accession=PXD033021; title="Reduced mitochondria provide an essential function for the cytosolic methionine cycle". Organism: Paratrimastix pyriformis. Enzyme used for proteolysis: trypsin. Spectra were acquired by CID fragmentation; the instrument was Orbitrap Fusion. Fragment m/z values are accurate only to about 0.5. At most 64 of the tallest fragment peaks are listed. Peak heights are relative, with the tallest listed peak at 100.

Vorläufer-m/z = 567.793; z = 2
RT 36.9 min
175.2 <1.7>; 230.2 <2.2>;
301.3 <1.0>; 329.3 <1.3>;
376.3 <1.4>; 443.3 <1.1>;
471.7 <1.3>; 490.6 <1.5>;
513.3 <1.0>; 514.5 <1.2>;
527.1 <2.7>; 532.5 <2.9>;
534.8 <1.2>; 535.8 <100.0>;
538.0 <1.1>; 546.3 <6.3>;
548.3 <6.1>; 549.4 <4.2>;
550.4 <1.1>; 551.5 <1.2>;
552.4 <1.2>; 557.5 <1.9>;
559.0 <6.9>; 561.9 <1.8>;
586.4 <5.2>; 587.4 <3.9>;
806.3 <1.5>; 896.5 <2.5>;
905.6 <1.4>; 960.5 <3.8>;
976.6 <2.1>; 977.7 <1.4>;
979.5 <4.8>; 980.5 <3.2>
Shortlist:
#1 [+229.1629]-VNGPTM[+15.9949]DR [90%]
Modifications: a TMT 6/10/11-plex tag on the N-terminus and oxidation on M6 | Formula: C43[13C]4H80N13[15N]O16S | Calculated monoisotopic mass: 1133.5702 Da | Bond coverage: 1 of 7 | Order not shown by the fragments: V1-D7
Assigned peaks: parent-H2O++ (559.0); b7 (960.5)